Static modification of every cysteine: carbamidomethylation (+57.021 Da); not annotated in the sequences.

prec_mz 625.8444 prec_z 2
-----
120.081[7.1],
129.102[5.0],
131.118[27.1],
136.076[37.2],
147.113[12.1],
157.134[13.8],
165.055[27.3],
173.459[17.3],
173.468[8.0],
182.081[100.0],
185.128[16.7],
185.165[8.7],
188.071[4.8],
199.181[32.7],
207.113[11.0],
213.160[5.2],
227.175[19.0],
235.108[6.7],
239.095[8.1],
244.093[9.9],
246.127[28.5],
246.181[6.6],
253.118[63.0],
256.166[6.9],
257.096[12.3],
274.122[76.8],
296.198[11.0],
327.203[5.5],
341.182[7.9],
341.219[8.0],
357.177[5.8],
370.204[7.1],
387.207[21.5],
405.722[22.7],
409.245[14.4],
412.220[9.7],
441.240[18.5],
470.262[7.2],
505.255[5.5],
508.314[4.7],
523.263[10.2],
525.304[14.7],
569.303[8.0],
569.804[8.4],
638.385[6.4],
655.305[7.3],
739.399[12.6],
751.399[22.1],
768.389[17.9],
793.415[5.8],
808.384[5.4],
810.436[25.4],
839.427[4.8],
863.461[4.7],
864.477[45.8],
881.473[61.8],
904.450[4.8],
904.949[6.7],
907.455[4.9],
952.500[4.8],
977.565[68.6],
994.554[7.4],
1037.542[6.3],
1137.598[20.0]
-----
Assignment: ICLLDQVYVK 0.65; or ICLIDQVYVK 0.30
Annotated peaks (top candidate):
274.122  b2+
977.565  y8+
864.477  y7+
136.076  Imm-Y
246.127  a2+
751.399  y6+
387.207  b3+
1137.598  y9+
409.245  y3+
147.113  y1+
569.804  y9++ iso1
569.303  y9++
470.262  int(LLDQ)
246.181  y2+
357.177  int(LDQ)
129.102  y1-H2O+
508.314  y4+

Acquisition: Cecal microbial cells incubated anaerobically at 37 °C in 10-fold diluted Gifu medium with 4 g/l inulin or U-13C-inulin; proteins trypsin-digested; label-free DDA LC-MS/MS on Orbitrap Fusion. Cleaved with trypsin. Peptides were fragmented with HCD and the spectra were recorded on Orbitrap Fusion.